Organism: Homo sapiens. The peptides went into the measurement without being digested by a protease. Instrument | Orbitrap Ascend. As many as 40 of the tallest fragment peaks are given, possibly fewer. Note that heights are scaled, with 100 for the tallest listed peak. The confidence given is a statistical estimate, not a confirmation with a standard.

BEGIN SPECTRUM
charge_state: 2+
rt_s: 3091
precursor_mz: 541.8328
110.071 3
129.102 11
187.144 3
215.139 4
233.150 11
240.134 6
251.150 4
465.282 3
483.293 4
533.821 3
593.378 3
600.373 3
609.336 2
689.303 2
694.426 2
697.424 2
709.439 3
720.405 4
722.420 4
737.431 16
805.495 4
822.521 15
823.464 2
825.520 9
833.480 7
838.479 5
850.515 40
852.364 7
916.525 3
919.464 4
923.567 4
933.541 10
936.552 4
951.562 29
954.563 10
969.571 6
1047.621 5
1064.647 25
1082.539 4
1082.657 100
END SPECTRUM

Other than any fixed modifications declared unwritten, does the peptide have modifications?
No reportable modification.

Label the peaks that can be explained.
{"y2": 233.150, "y4": 483.293, "y6": 697.424, "y7": 825.520, "y8": 954.563, "b5": 600.373, "b6": 737.431, "b7": 850.515, "b8": 951.562, "y2-H2O": 215.139, "y4-H2O": 465.282, "y8-H2O": 936.552, "b2-H2O": 240.134, "b6-NH3": 720.405, "a6": 709.439, "a7": 822.521, "a8": 923.567, "precursor": 1082.657, "IH internal": 251.150, "H immonium": 110.071}

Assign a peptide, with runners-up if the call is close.
1. KEKTIHLTL - near certain

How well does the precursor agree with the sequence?
Theory gives m/z 541.8320; the error is then +1.4 ppm.

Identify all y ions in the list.
y2, y4, y6, y7 and y8.

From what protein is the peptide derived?
Ubiquitin D (UBD, O15205), residues 70 to 78.

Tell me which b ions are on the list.
b5, b6, b7 and b8.